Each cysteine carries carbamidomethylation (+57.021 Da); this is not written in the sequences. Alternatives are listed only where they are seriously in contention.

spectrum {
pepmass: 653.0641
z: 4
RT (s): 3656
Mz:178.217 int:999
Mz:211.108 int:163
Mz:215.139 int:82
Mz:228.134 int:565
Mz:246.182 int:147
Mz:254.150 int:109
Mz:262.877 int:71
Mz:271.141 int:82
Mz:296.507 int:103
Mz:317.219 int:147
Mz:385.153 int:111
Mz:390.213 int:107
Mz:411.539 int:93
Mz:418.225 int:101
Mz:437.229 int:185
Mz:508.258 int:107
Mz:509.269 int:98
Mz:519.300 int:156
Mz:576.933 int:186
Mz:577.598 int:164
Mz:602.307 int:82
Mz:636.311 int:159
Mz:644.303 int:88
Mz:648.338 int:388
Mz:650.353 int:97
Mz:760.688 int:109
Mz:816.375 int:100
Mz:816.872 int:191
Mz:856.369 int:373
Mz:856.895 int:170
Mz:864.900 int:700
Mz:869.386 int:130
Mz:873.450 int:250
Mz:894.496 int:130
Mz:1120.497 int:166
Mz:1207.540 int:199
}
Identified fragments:
- 864.900: y16(2+)
- 228.134: b2
- 648.338: y6
- 873.450: y8
- 1207.540: y11
- 816.872: y15(2+) iso1
- 576.933: y16(3+)
- 437.229: y8(2+)
- 211.108: b2-NH3
- 519.300: y5
- 317.219: y3
- 246.182: y2
- 254.150: internal-PGV
- 390.213: internal-FK[+114.0429]
- 816.375: y15(2+)
Rank 1: VQFK[+114.0429]TYPGVMHSSCPQEMAAVK, fairly confident
Mods: a diglycine remnant of ubiquitin on K4
Formula: C113H177N31O34S3
Calculated monoisotopic mass: 2608.2236 Da
Cleavages seen: 9 of 21
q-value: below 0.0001
Species: Homo sapiens
Observed mass: 2608.227 Da

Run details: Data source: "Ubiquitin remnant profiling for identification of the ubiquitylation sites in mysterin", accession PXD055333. Taxon: Homo sapiens. Recorded for this sample: strain: HEK293T; material: cells; genotype: mysterin RING finger mutant (H4014N) overexpression; extract: K-ε-GG ubiquitin remnant peptide enrichment. The proteins underwent trypsin digestion. Measured on Orbitrap Fusion Lumos (HCD).